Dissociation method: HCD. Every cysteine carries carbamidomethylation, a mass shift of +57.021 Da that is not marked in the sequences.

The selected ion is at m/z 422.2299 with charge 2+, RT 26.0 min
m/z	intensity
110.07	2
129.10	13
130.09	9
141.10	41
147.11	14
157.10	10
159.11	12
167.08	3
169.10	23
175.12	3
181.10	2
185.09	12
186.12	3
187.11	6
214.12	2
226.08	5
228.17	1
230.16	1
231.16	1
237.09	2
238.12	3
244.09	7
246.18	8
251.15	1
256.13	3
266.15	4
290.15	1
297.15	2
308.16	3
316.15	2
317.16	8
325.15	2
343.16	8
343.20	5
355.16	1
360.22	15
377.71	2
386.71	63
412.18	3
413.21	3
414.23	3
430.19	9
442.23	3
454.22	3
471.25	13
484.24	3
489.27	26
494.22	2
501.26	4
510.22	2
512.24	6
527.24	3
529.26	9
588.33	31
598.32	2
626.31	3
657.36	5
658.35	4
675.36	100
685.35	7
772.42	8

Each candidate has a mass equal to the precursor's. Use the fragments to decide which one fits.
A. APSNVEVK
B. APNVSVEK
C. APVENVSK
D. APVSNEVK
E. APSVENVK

E, which is APSVENVK. Ion types: b and y; matched: 8 for A, 5 for B, 5 for C, 7 for D and 11 for E.

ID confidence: near certain, 99%
Ions assigned:
675.36  y6
386.71  y7^2+
141.10  a2
588.33  y5
489.27  y4
169.10  b2
360.22  y3
147.11  y1
129.10  y1-H2O
471.25  y4-H2O
159.11  SV-CO internal
185.09  PS internal
157.10  PS-CO internal
430.19  SVEN internal
130.09  y1-NH3
772.42  y7
343.16  VEN internal
246.18  y2
244.09  EN internal
187.11  SV internal
343.20  y3-NH3
226.08  EN-H2O internal
657.36  y6-H2O
167.08  PS-H2O internal
527.24  PSVEN internal
626.31  PSVENV internal
256.13  b3
186.12  NV-CO internal
442.23  VENV internal
238.12  b3-H2O
484.24  b5
316.15  SVE internal
325.15  VEN-H2O internal
214.12  NV internal
377.71  y7-H2O^2+
228.17  y2-H2O